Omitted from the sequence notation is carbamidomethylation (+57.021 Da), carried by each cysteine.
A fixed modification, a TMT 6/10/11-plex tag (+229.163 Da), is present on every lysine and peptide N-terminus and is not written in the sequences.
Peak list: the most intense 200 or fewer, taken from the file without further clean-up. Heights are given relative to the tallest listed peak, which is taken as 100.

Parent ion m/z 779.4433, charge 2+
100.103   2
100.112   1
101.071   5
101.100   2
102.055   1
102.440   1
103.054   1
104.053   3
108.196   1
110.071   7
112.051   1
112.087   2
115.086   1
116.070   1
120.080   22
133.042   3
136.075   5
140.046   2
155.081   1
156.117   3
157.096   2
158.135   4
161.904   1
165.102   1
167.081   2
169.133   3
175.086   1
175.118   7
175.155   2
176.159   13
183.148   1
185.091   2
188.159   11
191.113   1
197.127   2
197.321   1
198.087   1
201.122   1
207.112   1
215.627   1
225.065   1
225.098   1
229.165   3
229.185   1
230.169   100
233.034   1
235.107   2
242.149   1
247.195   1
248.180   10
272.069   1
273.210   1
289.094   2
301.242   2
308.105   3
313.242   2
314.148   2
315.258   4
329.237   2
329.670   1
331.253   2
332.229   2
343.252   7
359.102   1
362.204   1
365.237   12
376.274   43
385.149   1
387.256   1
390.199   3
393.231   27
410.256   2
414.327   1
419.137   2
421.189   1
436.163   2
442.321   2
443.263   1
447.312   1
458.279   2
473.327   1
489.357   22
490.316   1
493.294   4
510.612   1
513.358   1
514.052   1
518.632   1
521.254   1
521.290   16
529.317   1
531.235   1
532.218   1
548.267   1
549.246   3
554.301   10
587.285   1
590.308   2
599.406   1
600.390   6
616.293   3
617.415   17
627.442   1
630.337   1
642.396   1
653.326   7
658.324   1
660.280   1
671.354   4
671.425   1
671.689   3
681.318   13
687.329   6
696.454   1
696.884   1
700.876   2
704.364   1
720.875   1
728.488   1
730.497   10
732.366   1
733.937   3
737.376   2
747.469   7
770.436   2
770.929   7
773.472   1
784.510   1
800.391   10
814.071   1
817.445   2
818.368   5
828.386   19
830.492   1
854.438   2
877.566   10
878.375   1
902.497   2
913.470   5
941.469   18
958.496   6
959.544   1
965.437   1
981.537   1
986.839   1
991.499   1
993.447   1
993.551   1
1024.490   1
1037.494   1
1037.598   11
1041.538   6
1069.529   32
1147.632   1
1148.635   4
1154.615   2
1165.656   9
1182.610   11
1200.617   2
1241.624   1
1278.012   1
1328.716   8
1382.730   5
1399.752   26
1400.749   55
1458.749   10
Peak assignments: 101.07 (imm. Q), 120.08 (imm. F), 133.04 (imm. C(cam)), 136.08 (imm. Y), 230.17 (intact tag), 242.15 (internal LQ), 289.09 (internal QC), 308.11 (internal CF), 365.24 (a1+), 376.27 (y1+), 393.23 (b1+), 421.19 (internal CFL), 436.16 (internal QCF), 489.36 (y2+), 493.29 (a2+), 521.29 (b2+), 549.25 (internal QCFL), 599.41 (y3-H2O+), 600.39 (y3-NH3+), 617.42 (y3+), 653.33 (a3+), 681.32 (b3+), 730.50 (y4+), 770.44 (prec-H2O++), 770.93 (prec-NH3++), 800.39 (a4+), 828.39 (b4+), 877.57 (y5+), 913.47 (a5+), 941.47 (b5+), 1037.60 (y6+), 1041.54 (a6+), 1069.53 (b6+), 1148.64 (y7-NH3+), 1154.62 (a7+), 1165.66 (y7+), 1182.61 (b7+)
Proposed peptide: YQCFLQIK
Conf.: firm, 99%
Competing matches: none
PTMs: only the fixed ones | Elemental formula: C67[13C]8H118N14[15N]2O17S | Explained intensity: 57% | Cleavages seen: 7 of 7 | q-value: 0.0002 | Taxon: Nematostella vectensis | Order taken from the database: none

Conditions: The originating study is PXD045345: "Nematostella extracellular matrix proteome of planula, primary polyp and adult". Species: Nematostella vectensis. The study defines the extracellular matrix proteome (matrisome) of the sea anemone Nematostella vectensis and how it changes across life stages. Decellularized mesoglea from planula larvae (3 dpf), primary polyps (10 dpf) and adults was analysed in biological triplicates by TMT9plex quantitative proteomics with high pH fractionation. The sample: material: decellularized mesoglea (extracellular matrix). Digestion was done with trypsin. Spectra from Q Exactive.